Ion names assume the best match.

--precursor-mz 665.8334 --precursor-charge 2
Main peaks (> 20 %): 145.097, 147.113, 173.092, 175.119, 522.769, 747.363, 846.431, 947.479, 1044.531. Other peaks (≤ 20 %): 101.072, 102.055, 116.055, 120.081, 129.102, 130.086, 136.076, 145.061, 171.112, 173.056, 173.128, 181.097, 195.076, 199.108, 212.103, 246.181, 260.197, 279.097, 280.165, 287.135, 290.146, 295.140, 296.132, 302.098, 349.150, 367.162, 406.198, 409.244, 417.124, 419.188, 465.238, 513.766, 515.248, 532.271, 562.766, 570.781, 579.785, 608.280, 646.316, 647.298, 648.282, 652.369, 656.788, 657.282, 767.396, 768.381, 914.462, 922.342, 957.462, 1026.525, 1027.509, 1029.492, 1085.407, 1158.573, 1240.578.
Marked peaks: imm(E) at 102.055, a2 at 145.097, internal-PT-28 at 171.112, b2 at 173.092, y1 at 175.119, internal-PT-18 at 181.097, internal-PT at 199.108, internal-NP at 212.103, b3 at 287.135, y2 at 290.146, b4-17 at 367.162, y3 at 419.188, y8-18^2 at 465.238, y9-18^2 at 513.766, y4-17 at 515.248, y9^2 at 522.769, y4 at 532.271, y10-18^2 at 570.781, y10^2 at 579.785, y5 at 646.316, y6 at 747.363, y7 at 846.431, y8 at 947.479, y9-18 at 1026.525, y9-17 at 1027.509, y9 at 1044.531, y10 at 1158.573
ID: TANPTVTNLEDR (prob. 99%)
Modifications: none
Formula: C54H91N17O22
Theoretical neutral mass: 1329.6525 Da
Explained intensity: 66%
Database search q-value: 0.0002
Taxon: Segatella baroniae
Residues whose order the peaks leave open: T1-A2
Probable co-eluting peptide: DGEDFDKDYVK, charge 2, m/z 665.79; its peaks: y1 at 147.113, b2 at 173.056, y2 at 246.181, b3 at 302.098, y3 at 409.244, b4 at 417.124, y5 at 652.369, y6 at 767.396, y7 at 914.462, b8 at 922.342, y8 at 1029.492, b9 at 1085.407

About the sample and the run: Sample species: Segatella baroniae B14. Conditions of this sample: strain: B14; material: cells; medium: M2-B. The proteins were cleaved with trypsin. Peptides were fragmented with HCD and the spectra were recorded on Q Exactive HF.